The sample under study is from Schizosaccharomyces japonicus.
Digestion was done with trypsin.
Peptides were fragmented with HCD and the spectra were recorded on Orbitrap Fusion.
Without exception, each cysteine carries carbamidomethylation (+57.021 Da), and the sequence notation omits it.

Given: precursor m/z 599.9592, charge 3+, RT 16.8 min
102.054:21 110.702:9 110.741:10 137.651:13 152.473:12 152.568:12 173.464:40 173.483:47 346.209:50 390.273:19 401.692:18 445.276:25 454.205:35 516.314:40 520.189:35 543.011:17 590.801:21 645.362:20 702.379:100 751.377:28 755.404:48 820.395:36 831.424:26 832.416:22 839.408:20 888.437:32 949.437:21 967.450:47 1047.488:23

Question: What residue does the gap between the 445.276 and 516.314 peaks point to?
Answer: Delta = 71.038; match: alanine (A) (residue mass 71.037).

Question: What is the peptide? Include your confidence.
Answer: TSQHPVTSEEGEAVAQK (confidence 0.99)

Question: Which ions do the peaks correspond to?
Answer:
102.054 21 imm. E
110.702 9 none
110.741 10 none
137.651 13 none
152.473 12 none
152.568 12 none
173.464 40 none
173.483 47 none
346.209 50 y3
390.273 19 none
401.692 18 none
445.276 25 y4
454.205 35 b4
516.314 40 y5
520.189 35 none
543.011 17 none
590.801 21 none
645.362 20 y6
702.379 100 y7
751.377 28 b7
755.404 48 none
820.395 36 b8-18
831.424 26 y8
832.416 22 none
839.408 20 none
888.437 32 none
949.437 21 b9-18
967.450 47 b9
1047.488 23 y10